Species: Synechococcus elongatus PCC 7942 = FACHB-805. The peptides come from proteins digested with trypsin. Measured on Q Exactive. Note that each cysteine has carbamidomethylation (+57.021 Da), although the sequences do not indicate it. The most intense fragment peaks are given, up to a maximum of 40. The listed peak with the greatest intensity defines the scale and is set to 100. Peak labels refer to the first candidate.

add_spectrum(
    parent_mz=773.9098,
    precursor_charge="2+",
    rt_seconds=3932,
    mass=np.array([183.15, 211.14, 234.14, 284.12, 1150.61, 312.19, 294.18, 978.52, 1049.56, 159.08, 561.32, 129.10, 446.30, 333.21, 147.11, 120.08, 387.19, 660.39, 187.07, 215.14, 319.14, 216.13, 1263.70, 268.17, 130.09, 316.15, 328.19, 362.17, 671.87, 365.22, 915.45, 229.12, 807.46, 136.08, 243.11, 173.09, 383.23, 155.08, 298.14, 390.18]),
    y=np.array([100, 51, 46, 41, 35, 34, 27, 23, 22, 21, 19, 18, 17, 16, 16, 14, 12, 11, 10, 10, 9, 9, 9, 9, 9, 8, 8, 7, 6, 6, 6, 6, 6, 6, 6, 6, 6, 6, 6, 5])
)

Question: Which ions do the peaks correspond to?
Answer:
147.11 y1
234.14 y2
333.21 y3
446.30 y4
561.32 y5
660.39 y6
807.46 y7
978.52 y9
1049.56 y10
1150.61 y11
1263.70 y12
187.07 b2
284.12 b3
129.10 y1-H2O
130.09 y1-NH3
216.13 y2-H2O
671.87 y13-H2O²⁺
159.08 a2
155.08 int(TA-H2O)
173.09 int(TA)
183.15 int(PL-CO)
211.14 int(PL)
215.14 int(LT)
229.12 int(DL)
243.11 int(AGN)
294.18 int(PLT-H2O)
312.19 int(PLT)
319.14 int(GNF)
328.19 int(VDL)
362.17 int(FVD)
383.23 int(APLT)
390.18 int(AGNF)
120.08 immonium F

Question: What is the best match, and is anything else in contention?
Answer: DAPLTAGNFVDLVSK, probability 0.99

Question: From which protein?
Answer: Peptidyl-prolyl cis-trans isomerase (Synpcc7942_0653, Q31QI4), residues 74 to 88.